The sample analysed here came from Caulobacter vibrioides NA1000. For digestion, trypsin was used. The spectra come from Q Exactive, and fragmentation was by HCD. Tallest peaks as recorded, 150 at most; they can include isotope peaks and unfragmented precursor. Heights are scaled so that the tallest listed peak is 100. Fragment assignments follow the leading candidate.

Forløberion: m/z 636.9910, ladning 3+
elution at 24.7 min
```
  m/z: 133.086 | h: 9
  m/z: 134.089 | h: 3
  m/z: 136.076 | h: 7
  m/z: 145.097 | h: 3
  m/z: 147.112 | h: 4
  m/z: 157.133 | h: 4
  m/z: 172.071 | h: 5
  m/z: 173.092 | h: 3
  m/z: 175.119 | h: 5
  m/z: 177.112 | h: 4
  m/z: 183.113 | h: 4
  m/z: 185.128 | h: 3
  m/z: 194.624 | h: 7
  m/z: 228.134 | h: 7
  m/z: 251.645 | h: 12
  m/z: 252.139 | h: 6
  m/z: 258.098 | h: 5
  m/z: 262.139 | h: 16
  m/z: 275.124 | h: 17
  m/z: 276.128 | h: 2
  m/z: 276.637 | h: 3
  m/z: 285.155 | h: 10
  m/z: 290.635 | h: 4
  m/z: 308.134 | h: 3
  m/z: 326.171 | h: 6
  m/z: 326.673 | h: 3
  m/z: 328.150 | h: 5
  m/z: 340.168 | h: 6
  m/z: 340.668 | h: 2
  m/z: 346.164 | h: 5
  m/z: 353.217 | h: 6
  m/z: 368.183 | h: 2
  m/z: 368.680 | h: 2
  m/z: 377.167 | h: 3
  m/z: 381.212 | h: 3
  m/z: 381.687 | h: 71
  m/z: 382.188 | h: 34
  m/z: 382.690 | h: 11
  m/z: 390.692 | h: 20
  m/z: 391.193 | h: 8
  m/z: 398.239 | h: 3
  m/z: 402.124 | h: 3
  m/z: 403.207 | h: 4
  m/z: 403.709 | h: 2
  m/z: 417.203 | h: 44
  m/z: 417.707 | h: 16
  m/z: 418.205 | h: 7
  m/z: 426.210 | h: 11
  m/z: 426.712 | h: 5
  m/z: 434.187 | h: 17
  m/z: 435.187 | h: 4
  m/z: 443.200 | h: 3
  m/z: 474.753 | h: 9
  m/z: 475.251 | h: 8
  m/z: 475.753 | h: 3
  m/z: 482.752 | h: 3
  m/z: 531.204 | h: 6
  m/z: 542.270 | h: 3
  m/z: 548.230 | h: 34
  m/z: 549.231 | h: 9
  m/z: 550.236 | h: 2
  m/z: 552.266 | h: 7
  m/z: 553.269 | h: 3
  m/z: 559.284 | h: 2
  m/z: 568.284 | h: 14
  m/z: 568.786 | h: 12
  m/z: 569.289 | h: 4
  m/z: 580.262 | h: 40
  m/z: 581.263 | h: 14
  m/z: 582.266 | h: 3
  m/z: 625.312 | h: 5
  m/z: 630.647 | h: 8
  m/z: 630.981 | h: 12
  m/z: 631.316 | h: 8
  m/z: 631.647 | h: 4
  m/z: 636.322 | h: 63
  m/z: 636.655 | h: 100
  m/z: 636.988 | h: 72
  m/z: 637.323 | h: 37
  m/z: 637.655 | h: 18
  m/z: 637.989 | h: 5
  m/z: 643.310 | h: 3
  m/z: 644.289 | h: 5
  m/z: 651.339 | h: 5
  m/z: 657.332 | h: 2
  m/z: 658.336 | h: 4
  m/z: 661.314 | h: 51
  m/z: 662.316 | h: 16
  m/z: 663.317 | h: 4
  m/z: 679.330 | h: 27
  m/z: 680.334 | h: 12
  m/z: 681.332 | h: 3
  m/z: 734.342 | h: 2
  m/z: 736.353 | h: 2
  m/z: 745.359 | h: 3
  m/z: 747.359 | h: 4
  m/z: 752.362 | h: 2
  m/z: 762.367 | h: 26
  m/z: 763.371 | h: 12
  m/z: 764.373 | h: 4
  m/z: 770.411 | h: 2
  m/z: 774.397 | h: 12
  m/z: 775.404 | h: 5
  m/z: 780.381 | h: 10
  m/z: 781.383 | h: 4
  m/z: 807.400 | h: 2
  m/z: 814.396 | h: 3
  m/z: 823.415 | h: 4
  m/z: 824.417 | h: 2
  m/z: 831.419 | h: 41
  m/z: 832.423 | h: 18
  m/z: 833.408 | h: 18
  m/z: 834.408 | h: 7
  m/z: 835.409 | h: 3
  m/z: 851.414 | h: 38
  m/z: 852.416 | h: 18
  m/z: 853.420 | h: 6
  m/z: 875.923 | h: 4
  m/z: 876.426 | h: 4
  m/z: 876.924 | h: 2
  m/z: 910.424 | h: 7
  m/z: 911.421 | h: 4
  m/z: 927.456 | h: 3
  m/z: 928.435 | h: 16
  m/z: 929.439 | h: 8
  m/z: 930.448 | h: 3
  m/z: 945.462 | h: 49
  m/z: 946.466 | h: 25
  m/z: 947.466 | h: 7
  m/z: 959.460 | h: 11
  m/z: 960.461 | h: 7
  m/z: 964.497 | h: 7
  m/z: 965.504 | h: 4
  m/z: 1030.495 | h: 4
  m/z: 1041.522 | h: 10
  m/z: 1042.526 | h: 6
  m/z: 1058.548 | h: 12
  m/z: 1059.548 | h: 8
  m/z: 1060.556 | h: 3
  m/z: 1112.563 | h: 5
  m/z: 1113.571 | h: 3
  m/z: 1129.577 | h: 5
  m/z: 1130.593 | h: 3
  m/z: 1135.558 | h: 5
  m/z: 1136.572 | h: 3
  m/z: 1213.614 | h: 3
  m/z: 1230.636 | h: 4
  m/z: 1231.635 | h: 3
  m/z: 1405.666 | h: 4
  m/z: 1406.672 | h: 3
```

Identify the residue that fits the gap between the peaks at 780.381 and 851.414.
Observed difference: 71.033. Matching residue: alanine (A). Residue mass: 71.037.

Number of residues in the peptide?
18 residues long.

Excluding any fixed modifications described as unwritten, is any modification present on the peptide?
No, nothing to report.

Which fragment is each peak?
147.112 y1; 262.139 y2; 377.167 y3; 434.187 y4; 548.230 y5; 661.314 y6; 774.397 y7; 831.419 y8; 945.462 y9; 1058.548 y10; 1129.577 y11; 1230.636 y12; 275.124 b2; 346.164 b3; 417.203 b4; 580.262 b5; 290.635 b5++; 679.330 b6; 340.168 b6++; 780.381 b7; 390.692 b7++; 851.414 b8; 426.210 b8++; 964.497 b9; 482.752 b9++; 1135.558 b11; 568.284 b11++; 531.204 y5-NH3; 644.289 y6-NH3; 814.396 y8-NH3; 927.456 y9-H2O; 928.435 y9-NH3; 1041.522 y10-NH3; 1112.563 y11-NH3; 1213.614 y12-NH3; 328.150 b3-H2O; 762.367 b7-H2O; 381.687 b7-H2O++; 833.408 b8-H2O; 559.284 b11-H2O++; 552.266 a5; 651.339 a6; 823.415 a8; 630.981 prec-H2O+++; 636.988 prec+++; 145.097 internal-TA-CO; 157.133 internal-AL-CO; 172.071 internal-NG; 173.092 internal-TA; 185.128 internal-AL; 228.134 internal-LN; 285.155 internal-LNG; 398.239 internal-LNGL; 402.124 internal-NGDD; 443.200 internal-HAAY; 136.076 imm(Y); 276.128 b2 isotope; 340.668 b6++ isotope; 382.188 b7-H2O++ isotope; 382.690 b7-H2O++ 2nd isotope; 391.193 b7++ isotope; 418.205 b4 isotope; 426.712 b8++ isotope; 435.187 y4 isotope; 549.231 y5 isotope; 550.236 y5 2nd isotope; 553.269 a5 isotope; 568.786 b11++ isotope; 569.289 b11++ 2nd isotope; 581.263 b5 isotope; 582.266 b5 2nd isotope; 631.316 prec-H2O+++ isotope; 631.647 prec-H2O+++ 2nd isotope; 637.323 prec+++ isotope; 637.655 prec+++ 2nd isotope; 637.989 prec+++ 3rd isotope; 662.316 y6 isotope; 663.317 y6 2nd isotope; 680.334 b6 isotope; 681.332 b6 2nd isotope; 763.371 b7-H2O isotope; 775.404 y7 isotope; 781.383 b7 isotope; 824.417 a8 isotope; 832.423 y8 isotope; 834.408 b8-H2O isotope; 835.409 b8-H2O 2nd isotope; 852.416 b8 isotope; 853.420 b8 2nd isotope; 929.439 y9-NH3 isotope; 930.448 y9-NH3 2nd isotope; 946.466 y9 isotope; 947.466 y9 2nd isotope; 965.504 b9 isotope; 1042.526 y10-NH3 isotope; 1059.548 y10 isotope; 1060.556 y10 2nd isotope; 1113.571 y11-NH3 isotope; 1231.635 y12 isotope

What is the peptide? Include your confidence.
HHAAYVTALNGLLNGDDK, probability 99%
Probable co-eluting peptide: RMLQESVDALFDNGRR, charge 3, m/z 636.32; its peaks: 175.119 y1; 658.336 b5; 764.373 y6; 959.460 b8; 1030.495 b9; 1405.666 b12